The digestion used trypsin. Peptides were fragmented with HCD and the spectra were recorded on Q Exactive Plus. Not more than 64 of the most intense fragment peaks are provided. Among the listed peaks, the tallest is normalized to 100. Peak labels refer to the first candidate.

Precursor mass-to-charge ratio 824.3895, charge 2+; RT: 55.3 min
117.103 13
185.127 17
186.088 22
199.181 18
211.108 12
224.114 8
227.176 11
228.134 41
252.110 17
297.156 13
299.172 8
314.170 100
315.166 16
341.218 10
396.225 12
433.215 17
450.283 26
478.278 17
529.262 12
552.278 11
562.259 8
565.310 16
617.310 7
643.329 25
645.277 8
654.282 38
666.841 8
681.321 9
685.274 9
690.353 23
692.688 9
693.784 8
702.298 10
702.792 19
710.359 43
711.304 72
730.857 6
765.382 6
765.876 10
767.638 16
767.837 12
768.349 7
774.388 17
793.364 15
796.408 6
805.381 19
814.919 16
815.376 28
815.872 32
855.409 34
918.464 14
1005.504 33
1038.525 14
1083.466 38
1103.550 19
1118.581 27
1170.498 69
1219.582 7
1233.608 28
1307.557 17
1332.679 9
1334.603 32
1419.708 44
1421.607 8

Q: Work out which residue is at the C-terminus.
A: R, that is, arginine.

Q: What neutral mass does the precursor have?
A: Take the m/z, subtract 1.00728, multiply what remains by 2, and you get 1646.764 Da.

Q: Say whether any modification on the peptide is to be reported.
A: Yes, it bears N-ethylmaleimide on C6 and a heavy SILAC label on R13.

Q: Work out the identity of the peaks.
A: y1 +R[Label:13C(6)15N(4)] at 185.13 | y2 +E at 314.17 | y5 +TID at 643.33 | y7 +PD at 855.41 | y8 +C[Nethylmaleimide] at 1083.47 | y9 +S at 1170.50 | y10 +H at 1307.56 | y10++ at 654.28 | y11 +N at 1421.61 | y11++ at 711.30 | b2 +II at 227.18 | b3 +N at 341.22 | b4 +H at 478.28 | b5 +S at 565.31 | b6 +C[Nethylmaleimide] at 793.36 | b10 at 1219.58 | b11 +D at 1334.60 | y10-H2O++ at 645.28 | y11-H2O++ at 702.30 | y11-NH3++ at 702.79 | a2 at 199.18 | a4 at 450.28 | precursor-H2O++ at 815.38 | precursor-NH3++ at 815.87 | internal NH-CO at 224.11 | internal IN at 228.13 | internal NH at 252.11

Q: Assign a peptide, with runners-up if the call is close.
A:
  IINHSC[Nethylmaleimide]PDTIDER[Label:13C(6)15N(4)] - 99%

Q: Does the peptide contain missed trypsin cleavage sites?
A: No missed sites.